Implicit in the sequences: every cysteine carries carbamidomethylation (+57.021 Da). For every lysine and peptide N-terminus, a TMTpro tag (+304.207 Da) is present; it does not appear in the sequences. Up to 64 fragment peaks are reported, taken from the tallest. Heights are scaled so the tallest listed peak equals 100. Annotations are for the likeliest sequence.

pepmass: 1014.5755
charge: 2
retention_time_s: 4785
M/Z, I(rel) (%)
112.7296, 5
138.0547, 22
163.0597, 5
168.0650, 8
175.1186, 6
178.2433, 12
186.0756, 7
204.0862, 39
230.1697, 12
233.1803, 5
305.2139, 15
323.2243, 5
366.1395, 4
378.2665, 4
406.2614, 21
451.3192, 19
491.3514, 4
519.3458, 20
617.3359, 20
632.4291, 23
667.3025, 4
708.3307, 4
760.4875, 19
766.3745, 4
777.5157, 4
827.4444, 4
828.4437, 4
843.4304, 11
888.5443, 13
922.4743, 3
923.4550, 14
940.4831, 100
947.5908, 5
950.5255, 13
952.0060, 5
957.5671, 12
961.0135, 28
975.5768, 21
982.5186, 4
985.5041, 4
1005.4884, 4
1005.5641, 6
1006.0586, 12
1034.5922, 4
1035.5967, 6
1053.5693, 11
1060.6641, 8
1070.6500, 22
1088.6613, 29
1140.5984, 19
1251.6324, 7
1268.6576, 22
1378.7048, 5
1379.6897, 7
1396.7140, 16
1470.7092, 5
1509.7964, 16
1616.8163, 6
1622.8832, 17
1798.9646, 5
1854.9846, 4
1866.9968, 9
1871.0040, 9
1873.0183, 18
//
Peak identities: 175.1186: y1 | 617.3359: y5 | 843.4304: y7 | 940.4831: y8 | 1053.5693: y9 | 1140.5984: y10 | 1268.6576: y11 | 1396.7140: y12 | 1509.7964: y13 | 1622.8832: y14 | 406.2614: b1 | 519.3458: b2 | 632.4291: b3 | 760.4875: b4 | 888.5443: b5 | 975.5768: b6 | 1088.6613: b7 | 922.4743: y8-H2O | 923.4550: y8-NH3 | 1251.6324: y11-NH3 | 1378.7048: y12-H2O | 1379.6897: y12-NH3 | 957.5671: b6-H2O | 1070.6500: b7-H2O | 378.2665: a1 | 491.3514: a2 | 1060.6641: a7 | 1005.5641: prec-H2O++ | 1006.0586: prec-NH3++ | 667.3025: int(PPESQQ) | 305.2139: cleaved tag
Match: TLLQQSLPPESQQVR
Est. probability: 99%
Mods: only the fixed ones
Chemical formula: C82[13C]7H151N23[15N]2O28
Calculated monoisotopic mass: 2027.1336 Da
Error: +1.4 ppm
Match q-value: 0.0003
Observed mass: 2027.136 Da
Order taken from the database: P9-E10, S11-V14

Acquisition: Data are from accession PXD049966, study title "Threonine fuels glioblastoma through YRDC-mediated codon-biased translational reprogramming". The sample comes from Homo sapiens. Sample conditions: strain: GSC456; material: glioblastoma stem cells; health: glioblastoma; fraction: 04. Cleaved with trypsin. The fragmentation method was HCD, and the measurements were made on Orbitrap Fusion Lumos.